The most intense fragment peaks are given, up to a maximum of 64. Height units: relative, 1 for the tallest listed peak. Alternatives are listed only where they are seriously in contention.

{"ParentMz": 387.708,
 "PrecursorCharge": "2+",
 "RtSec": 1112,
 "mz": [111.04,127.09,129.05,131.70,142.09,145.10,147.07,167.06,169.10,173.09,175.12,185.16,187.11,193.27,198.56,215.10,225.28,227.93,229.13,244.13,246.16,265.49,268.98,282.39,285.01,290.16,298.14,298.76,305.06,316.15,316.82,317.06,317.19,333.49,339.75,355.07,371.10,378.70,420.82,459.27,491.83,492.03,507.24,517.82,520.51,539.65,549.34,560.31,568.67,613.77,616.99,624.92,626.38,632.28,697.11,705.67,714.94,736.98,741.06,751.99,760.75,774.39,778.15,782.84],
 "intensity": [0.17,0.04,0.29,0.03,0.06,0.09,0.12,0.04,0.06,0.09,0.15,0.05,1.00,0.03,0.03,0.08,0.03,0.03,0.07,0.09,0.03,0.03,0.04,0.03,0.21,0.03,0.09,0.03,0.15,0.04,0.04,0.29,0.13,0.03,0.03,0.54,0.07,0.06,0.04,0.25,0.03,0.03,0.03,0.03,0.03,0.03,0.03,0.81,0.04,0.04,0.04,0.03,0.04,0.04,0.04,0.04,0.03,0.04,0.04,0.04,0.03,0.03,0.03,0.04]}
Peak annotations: {"y1": 175.12, "y2": 246.16, "y3": 317.19, "y5": 459.27, "y6": 560.31, "b2": 215.10, "b3": 316.15, "y2-NH3": 229.13, "b3-H2O": 298.14, "a2": 187.11, "precursor-H2O²⁺": 378.70, "internal TA-CO": 145.10, "internal TA": 173.09, "internal TAA": 244.13}
Sequences that fit:
1. DVTAAAAR	99%
Formula: C31H55N11O12
Calculated mass: 773.4032 Da
Bond coverage: 5 of 7
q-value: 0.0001
Organism: Chlamydomonas reinhardtii

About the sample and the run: Organism: Chlamydomonas reinhardtii. Recorded for this sample: material: soluble secretome of mating gametes; extract: SDS-PAGE gel slice, tryptic digest. Digest: trypsin. The measurements were made on Orbitrap Fusion.